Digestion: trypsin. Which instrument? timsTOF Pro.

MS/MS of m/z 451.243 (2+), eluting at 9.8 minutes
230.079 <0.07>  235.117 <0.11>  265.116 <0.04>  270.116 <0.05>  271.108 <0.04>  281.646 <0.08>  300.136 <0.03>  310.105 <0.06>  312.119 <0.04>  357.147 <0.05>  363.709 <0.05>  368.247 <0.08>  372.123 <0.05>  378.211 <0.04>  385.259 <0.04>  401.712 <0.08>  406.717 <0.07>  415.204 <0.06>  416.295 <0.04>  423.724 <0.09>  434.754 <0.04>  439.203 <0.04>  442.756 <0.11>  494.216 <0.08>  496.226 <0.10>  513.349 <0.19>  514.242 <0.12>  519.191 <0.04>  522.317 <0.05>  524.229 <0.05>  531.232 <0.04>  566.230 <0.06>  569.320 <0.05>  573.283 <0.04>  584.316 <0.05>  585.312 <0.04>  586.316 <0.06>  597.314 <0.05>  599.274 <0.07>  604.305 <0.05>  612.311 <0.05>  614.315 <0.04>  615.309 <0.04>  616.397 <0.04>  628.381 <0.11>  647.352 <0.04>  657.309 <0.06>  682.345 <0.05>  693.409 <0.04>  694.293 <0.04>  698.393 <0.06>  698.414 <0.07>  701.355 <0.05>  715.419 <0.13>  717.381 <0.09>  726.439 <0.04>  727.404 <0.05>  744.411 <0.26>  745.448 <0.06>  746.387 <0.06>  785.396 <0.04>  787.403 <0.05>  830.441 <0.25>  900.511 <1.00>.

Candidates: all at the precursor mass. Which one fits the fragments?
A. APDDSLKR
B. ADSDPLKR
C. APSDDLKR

The answer is B.

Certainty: almost certain
Ions assigned: y7-H2O++ (406.717), y3 (416.295), y4 (513.349), b6 (599.274), y5 (628.381), y6-NH3 (698.393), y6 (715.419), y7 (830.441)